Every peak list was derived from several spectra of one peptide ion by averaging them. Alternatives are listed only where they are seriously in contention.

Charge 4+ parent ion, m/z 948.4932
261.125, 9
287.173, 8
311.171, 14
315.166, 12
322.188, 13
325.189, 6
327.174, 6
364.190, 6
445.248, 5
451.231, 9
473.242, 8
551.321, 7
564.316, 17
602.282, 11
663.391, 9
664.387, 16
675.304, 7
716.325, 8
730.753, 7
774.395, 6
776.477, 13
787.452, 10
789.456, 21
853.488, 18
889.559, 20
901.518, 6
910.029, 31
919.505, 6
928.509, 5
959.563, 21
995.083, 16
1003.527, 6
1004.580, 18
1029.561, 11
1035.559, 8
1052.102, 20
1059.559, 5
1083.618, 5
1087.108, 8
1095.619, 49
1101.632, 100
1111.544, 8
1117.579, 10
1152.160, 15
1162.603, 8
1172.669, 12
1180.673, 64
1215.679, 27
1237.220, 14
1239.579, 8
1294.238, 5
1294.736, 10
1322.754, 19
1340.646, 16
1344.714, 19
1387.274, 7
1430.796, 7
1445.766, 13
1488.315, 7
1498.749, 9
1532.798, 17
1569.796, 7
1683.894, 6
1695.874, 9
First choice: VN(deam)PIDFEN(deam)SEGNLGLSNAVLQHLASKLPVSRWQR
Confidence: 95%
Calculated monoisotopic mass: 3789.9438 Da
Intensity explained: 49%
Bonds covered: 19 of 33
Protein: Adenylosuccinate lyase (purB, P0AB89)
Organism: Escherichia coli
Residues the ladder does not order: V1-I4, D5-F6, H22-L23, A24-L27, P28-R34
Annotated peaks:
1180.673 → y21^2
1095.619 → y19^2
910.029 → y15^2
959.563 → y16^2
789.456 → y13^2
1052.102 → y18^2
1322.754 → y24^2
853.488 → y14^2
664.387 → y11^2
995.083 → y17^2
1152.160 → y20^2
1237.220 → y22^2
322.188 → internal HLA
315.166 → internal LSN
602.282 → internal PIDFE
1294.736 → y23^2 isotope
787.452 → y21^3
1087.108 → y19-17^2
1035.559 → y28^3
473.242 → internal PIDF
287.173 → internal ASK
1488.315 → y27^2
730.753 → y19^3
1430.796 → y26^2
1387.274 → y25^2
1683.894 → y30^2
901.518 → y15-17^2
1294.238 → y23^2
928.509 → y7

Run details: Organism(s): Escherichia coli. Fragmented using HCD.